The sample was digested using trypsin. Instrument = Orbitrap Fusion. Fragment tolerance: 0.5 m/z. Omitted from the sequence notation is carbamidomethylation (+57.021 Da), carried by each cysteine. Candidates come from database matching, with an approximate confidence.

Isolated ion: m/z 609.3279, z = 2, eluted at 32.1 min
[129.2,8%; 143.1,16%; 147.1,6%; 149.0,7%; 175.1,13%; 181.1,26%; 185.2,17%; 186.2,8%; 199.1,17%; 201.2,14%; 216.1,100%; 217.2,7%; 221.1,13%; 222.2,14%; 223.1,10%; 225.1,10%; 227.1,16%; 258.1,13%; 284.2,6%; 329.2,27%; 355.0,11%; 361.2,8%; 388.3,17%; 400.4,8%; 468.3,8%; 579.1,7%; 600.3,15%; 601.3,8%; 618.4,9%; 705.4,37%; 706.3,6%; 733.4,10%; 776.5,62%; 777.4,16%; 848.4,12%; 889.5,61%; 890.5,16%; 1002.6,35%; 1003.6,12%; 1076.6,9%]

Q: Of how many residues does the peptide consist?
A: It contains 12 residues.

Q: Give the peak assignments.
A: {"y1": 175.1, "b2-NH3": 199.1, "b2": 216.1, "b3": 329.2, "y4": 388.3, "y6": 618.4, "y7": 705.4, "y7 isotope": 706.3, "y8": 776.5, "y8 isotope": 777.4, "y9": 889.5, "y9 isotope": 890.5, "y10": 1002.6, "y10 isotope": 1003.6}

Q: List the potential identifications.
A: SQILASTEGGVR, 0.99

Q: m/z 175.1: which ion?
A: The peak at m/z 175.1 belongs to y1, i.e. the last residue (R), charge 1+.

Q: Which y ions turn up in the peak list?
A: y1, y4, y6, y7, y8, y9 and y10.